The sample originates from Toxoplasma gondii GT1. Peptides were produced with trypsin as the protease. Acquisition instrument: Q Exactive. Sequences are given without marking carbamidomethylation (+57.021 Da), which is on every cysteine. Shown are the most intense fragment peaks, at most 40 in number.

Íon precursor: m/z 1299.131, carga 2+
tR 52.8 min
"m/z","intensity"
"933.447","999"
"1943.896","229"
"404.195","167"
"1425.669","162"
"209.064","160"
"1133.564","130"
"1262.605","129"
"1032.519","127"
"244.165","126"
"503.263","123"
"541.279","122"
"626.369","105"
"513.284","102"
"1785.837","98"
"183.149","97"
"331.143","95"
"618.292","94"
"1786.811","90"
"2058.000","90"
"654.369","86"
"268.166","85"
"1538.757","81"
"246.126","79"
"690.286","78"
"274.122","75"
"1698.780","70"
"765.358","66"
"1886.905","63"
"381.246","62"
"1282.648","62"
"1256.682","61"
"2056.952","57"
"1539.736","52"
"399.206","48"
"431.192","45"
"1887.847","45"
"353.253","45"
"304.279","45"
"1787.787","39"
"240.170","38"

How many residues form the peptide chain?
23 residues.

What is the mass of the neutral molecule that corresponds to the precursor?
(m/z − 1.00728) × 2 = 2596.247 Da.

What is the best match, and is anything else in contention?
1. CLGPILGTSCLYETVPAFDVCPK	0.99

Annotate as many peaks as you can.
[(244.165, "y2"), (404.195, "y3"), (503.263, "y4"), (618.292, "y5"), (765.358, "y6"), (933.447, "y8"), (1032.519, "y9"), (1133.564, "y10"), (1262.605, "y11"), (1425.669, "y12"), (1538.757, "y13"), (1698.780, "y14"), (1943.896, "y17"), (2056.952, "y18"), (274.122, "b2"), (331.143, "b3"), (541.279, "b5"), (654.369, "b6"), (246.126, "a2"), (513.284, "a5"), (626.369, "a6"), (268.166, "LGP internal"), (381.246, "LGPI internal"), (431.192, "PAFD internal"), (690.286, "PAFDVC internal")]

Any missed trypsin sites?
The peptide contains none.

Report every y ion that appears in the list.
y2, y3, y4, y5, y6, y8, y9, y10, y11, y12, y13, y14, y17 and y18.

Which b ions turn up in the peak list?
b2, b3, b5 and b6.

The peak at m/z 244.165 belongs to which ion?
At m/z 244.165 the ion is y2, which denotes the last 2 residues (PK), charge 1+.